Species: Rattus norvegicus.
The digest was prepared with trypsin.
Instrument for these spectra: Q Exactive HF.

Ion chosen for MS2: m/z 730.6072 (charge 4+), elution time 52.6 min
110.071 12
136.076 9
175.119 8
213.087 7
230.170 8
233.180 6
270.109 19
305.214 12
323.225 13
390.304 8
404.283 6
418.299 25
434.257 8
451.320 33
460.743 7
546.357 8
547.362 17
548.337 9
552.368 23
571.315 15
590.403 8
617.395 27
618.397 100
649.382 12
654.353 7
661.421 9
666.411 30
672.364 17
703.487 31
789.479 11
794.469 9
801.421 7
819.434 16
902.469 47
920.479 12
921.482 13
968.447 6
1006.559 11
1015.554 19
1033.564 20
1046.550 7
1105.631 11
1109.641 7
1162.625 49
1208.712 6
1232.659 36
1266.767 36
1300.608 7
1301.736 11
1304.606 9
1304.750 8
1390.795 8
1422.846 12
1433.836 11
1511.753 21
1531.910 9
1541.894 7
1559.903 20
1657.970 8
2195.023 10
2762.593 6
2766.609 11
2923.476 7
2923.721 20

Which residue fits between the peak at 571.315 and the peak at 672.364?
Spacing 101.049 -> threonine (T), residue mass 101.048.

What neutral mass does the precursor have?
The m/z less the proton mass (1.00728), all multiplied by 4, is 2918.400 Da.

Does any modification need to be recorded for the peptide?
Modified: yes (a TMTpro tag on the N-terminus, carbamidomethylation on C11 and a TMTpro tag on K21).

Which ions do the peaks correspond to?
451.320 is y1 +K[TMTpro], 552.368 is y2 +T, 666.411 is y3 +N, 794.469 is y5 +GA, 434.257 is b1 +[TMTpro]-E, 571.315 is b2 +H, 672.364 is b3 +T, 819.434 is b4 +F, 920.479 is b5 +T, 460.743 is b5^2, 1033.564 is b6 +I, 1232.659 is b8 +QA, 649.382 is y3-17, 1046.550 is y8-17, 654.353 is b3-18, 801.421 is b4-18, 902.469 is b5-18, 1015.554 is b6-18, 270.109 is int GPD, 110.071 is imm H, 136.076 is imm Y, 305.214 is cleaved tag, 921.482 is b5 iso1

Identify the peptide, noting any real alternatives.
[TMTpro]-EHTFTIQAYDC[Carbamidomethyl]GEGPDGANTK[TMTpro]
Probability correct: 99%
Close rivals: -

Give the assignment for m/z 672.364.
At m/z 672.364 the ion is b3, which denotes the first 3 residues (EHT), charge 1+.